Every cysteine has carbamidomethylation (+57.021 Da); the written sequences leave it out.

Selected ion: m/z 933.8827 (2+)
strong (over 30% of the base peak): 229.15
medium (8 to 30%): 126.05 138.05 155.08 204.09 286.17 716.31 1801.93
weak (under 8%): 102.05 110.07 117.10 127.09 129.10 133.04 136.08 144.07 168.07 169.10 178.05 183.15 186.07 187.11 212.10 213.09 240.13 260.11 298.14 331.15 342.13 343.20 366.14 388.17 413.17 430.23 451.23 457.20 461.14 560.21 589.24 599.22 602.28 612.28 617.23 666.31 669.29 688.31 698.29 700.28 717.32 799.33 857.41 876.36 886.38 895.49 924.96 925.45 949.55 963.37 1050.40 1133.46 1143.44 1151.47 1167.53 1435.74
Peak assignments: 229.15 = y2+ | 286.17 = y3+ | 343.20 = y4+ | 430.23 = y5+ | 602.28 = y7+ | 876.36 = y9+ | 963.37 = y10+ | 1050.40 = y11+ | 1151.47 = y12+ | 260.11 = b2+ | 331.15 = b3+ | 388.17 = b4+ | 560.21 = b6+ | 617.23 = b7+ | 716.31 = b8+ | 599.22 = b7-H2O+ | 698.29 = b8-H2O+ | 799.33 = b9-H2O+ | 886.38 = b10-H2O+ | 1133.46 = b12-H2O+ | 589.24 = a7+ | 688.31 = a8+ | 127.09 = int. GP-CO | 155.08 = int. GP | 212.10 = int. GGP | 133.04 = imm(C(cam))
Matches:
* VCAGGDGVTSSCNGDSGGPL [secure, 99%]
PTMs: only the fixed ones
Elemental formula: C71H115N23O32S2
Calculated mass: 1865.7520 Da
Precursor mass error: -0.6 ppm
Explained intensity: 55%
Backbone bonds with an ion: 14 of 19
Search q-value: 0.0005
Protein match: Chymotrypsin-like elastase family member 2A (Cela2a, P05208)
Protein's organism: Mus musculus

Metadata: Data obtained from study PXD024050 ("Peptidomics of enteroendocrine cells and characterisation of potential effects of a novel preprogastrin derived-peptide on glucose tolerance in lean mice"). In terms of species, the sample is from Mus musculus. Protease treatment was omitted before the peptides were measured. The experiment used Q Exactive as its mass spectrometer.